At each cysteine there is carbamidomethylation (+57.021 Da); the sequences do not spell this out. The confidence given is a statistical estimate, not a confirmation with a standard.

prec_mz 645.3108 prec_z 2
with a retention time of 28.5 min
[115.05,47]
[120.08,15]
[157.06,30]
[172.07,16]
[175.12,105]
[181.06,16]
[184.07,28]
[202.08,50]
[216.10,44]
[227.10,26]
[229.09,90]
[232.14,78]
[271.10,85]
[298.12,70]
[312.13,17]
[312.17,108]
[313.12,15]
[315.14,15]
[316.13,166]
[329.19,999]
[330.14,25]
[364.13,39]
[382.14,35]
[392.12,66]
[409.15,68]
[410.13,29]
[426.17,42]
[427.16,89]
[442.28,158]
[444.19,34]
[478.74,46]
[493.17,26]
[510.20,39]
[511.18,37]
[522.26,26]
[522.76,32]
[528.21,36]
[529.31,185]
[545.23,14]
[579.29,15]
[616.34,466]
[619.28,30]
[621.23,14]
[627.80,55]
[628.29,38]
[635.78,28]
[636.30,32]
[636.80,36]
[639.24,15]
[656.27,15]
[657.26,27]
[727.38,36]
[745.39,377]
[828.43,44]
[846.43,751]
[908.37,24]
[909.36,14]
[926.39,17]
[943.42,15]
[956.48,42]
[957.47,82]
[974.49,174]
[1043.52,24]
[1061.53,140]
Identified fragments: [(115.05, "b2"), (172.07, "internal GN"), (175.12, "y1"), (184.07, "internal NS-H2O"), (202.08, "internal NS"), (216.10, "internal SQ"), (229.09, "b3"), (232.14, "y2"), (298.12, "b4-H2O"), (312.13, "internal NSQ-H2O"), (312.17, "y3-NH3"), (316.13, "b4"), (329.19, "y3"), (330.14, "internal NSQ"), (426.17, "b5-H2O"), (427.16, "b5-NH3"), (442.28, "y4"), (444.19, "b5"), (478.74, "y9-H2O(2+)"), (522.26, "y10-H2O(2+)"), (522.76, "y10-H2O(2+) M+1"), (528.21, "b6-NH3"), (529.31, "y5"), (545.23, "b6"), (579.29, "y11-H2O(2+)"), (616.34, "y6"), (636.30, "parent-H2O(2+)"), (636.80, "parent-NH3(2+)"), (656.27, "b7-H2O"), (657.26, "b7-NH3"), (727.38, "y7-H2O"), (745.39, "y7"), (828.43, "y8-H2O"), (846.43, "y8"), (943.42, "b10-H2O"), (956.48, "y9-H2O"), (957.47, "y9-NH3"), (974.49, "y9"), (1043.52, "y10-H2O"), (1061.53, "y10")]
Proposed peptides:
  GGNSQTESSLPGR: high, 99%
Error: +4.9 ppm
Intensity explained: 86%
Bond coverage: 11 of 12
Species: Homo sapiens
Neutral mass: 1288.607 Da
Order not fixed by the main ion series: none

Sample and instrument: This one is from Homo sapiens. Note that fragmentation was by HCD.